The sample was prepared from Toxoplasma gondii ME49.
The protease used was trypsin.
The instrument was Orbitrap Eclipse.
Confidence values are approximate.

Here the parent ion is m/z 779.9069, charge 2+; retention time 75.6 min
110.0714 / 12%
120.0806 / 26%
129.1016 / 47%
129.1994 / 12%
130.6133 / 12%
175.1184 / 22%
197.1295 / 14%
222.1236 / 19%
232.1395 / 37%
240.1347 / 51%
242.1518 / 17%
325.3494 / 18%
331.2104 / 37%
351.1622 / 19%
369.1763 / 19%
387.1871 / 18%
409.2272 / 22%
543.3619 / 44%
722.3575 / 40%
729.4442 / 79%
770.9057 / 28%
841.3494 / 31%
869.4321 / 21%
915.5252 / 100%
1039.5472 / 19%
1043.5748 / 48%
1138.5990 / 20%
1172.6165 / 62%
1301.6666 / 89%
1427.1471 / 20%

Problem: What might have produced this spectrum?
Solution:
1. EKEEQWWLVVGR (secure)

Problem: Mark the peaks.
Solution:
y1	175.1184
y2	232.1395
b2-H2O	240.1347
y3	331.2104
b3-H2O	369.1763
b3	387.1871
y5	543.3619
y6	729.4442
precursor-H2O²⁺	770.9057
y7	915.5252
y8	1043.5748
y9	1172.6165
y10	1301.6666

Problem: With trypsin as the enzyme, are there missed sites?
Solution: Number missed: 1, directly after K2.

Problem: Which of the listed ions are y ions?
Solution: y1, y2, y3, y5, y6, y7, y8, y9 and y10.